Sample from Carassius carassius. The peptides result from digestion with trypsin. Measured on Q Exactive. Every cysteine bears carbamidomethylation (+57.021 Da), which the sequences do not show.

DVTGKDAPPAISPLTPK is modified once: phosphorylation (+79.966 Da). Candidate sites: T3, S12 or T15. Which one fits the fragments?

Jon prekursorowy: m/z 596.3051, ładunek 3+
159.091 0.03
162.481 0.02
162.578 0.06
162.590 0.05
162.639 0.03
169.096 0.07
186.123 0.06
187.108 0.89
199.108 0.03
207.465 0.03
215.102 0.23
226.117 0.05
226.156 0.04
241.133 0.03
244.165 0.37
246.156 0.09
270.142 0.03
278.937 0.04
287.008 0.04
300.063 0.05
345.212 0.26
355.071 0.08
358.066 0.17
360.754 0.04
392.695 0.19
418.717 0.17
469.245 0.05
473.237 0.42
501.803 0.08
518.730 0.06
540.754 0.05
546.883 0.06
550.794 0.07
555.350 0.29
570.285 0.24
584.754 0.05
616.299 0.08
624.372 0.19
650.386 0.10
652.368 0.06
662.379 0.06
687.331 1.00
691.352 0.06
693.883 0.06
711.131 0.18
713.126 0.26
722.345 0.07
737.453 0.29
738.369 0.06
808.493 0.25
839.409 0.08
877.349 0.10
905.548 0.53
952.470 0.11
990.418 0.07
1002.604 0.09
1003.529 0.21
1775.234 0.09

It sits on S12: DVTGKDAPPAIS(+79.97)PLTPK. Looking at y_3 at 345.212 and y_5 at 555.350, the match is with S12, not with T15. A fit to b_8 2+ at 392.695, b_7 at 687.331 and y_9 at 1003.529 is obtained with S12 and not with T3.

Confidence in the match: high
Ions assigned: internal AP 169.096 | internal GK 186.123 | a_2 187.108 | internal TP 199.108 | b_2 215.102 | y_2-H2O 226.156 | y_2 244.165 | y_3 345.212 | b_8 2+ 392.695 | y_10-H3PO4 2+ 501.803 | y_10 2+ 550.794 | y_5 555.350 | b_6 616.299 | y_6-H3PO4 624.372 | b_7 687.331 | y_6 722.345 | y_7-H3PO4 737.453 | y_8-H3PO4 808.493 | y_9-H3PO4 905.548 | b_10 952.470 | y_10-H3PO4 1002.604 | y_9 1003.529